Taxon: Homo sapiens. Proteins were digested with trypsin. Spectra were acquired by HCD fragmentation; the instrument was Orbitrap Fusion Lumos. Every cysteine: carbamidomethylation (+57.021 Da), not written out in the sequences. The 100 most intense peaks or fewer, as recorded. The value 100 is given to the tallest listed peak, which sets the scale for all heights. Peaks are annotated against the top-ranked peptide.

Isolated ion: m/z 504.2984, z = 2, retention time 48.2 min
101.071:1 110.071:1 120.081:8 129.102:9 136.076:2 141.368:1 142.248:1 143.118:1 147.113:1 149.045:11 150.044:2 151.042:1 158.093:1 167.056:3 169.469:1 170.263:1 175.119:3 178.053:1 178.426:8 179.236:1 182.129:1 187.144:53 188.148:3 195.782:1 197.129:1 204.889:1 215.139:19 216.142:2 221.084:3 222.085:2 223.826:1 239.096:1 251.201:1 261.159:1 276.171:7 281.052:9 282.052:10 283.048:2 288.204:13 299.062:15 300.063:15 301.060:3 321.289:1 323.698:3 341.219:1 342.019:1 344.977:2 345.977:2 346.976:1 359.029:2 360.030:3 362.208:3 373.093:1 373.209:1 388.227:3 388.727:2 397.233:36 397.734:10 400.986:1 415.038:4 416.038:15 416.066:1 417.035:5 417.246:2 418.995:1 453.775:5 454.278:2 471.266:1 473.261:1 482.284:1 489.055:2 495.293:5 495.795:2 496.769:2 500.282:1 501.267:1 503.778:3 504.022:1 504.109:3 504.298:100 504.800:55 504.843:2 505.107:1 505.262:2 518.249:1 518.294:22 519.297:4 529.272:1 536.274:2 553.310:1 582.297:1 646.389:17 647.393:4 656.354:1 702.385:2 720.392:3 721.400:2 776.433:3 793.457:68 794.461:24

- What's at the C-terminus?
  The residue is arginine (R).

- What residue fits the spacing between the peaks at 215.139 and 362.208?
  Between the peaks lies a gap of 147.069, matching phenylalanine (F), for which the residue mass is 147.068.

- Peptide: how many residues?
  8 residues long.

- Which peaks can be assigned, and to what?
  120.081 [imm F]; 158.093 [y1-NH3+]; 175.119 [y1+]; 187.144 [a2+]; 188.148 [a2+ isotope]; 197.129 [b2-H2O+]; 215.139 [b2+]; 216.142 [b2+ isotope]; 261.159 [int. IF]; 276.171 [int. FK]; 288.204 [y2+]; 323.698 [y5++]; 362.208 [b3+]; 388.227 [y6-H2O++]; 388.727 [y6-H2O++ isotope]; 397.233 [y6++]; 397.734 [y6++ isotope]; 417.246 [y3+]; 453.775 [y7++]; 454.278 [y7++ isotope]; 495.293 [p-H2O++]; 495.795 [p-H2O++ isotope]; 500.282 [y4-H2O+]; 501.267 [y4-NH3+]; 504.298 [p++]; 504.800 [p++ isotope]; 518.294 [y4+]; 519.297 [y4+ isotope]; 646.389 [y5+]; 647.393 [y5+ isotope]; 702.385 [b6-H2O+]; 720.392 [b6+]; 721.400 [b6+ isotope]; 776.433 [y6-NH3+]; 793.457 [y6+]; 794.461 [y6+ isotope]

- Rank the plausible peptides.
  TIFKTELR, 0.99